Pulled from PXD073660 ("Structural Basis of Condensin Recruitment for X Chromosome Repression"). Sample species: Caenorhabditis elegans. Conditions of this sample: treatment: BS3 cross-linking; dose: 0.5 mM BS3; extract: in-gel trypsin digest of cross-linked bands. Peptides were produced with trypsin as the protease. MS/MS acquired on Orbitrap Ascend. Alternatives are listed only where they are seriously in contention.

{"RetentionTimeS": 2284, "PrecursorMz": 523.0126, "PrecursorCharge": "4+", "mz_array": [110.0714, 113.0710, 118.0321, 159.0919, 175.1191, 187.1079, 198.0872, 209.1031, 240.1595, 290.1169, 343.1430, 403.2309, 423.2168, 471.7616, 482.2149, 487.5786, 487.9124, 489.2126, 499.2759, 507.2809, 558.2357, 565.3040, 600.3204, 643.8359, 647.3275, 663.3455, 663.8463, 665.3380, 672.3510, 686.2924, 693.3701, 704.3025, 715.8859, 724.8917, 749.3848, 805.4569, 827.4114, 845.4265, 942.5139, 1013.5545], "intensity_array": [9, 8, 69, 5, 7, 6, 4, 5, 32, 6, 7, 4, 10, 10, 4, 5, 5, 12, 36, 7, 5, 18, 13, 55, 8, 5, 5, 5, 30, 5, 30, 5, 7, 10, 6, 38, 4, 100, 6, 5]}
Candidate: (cam)-MTAQSQVSWAHPEYIKR [low, 60%]; else M(cam)TAQSQVSWAHPEYIKR [very low, 10%]
Localization is not certain.
Observed mass: 2088.021 Da
Ions assigned (best match):
110.0714  Imm-H
159.0919  Imm-W
175.1191  y1
290.1169  b2
343.1430  b3-H2O
403.2309  y6++
471.7616  y7++
482.2149  int. SWAH
489.2126  b4
507.2809  y8++
558.2357  b5-H2O
600.3204  y9++
643.8359  y10++
686.2924  b6-H2O
693.3701  y11++
704.3025  b6
805.4569  y6
942.5139  y7
1013.5545  y8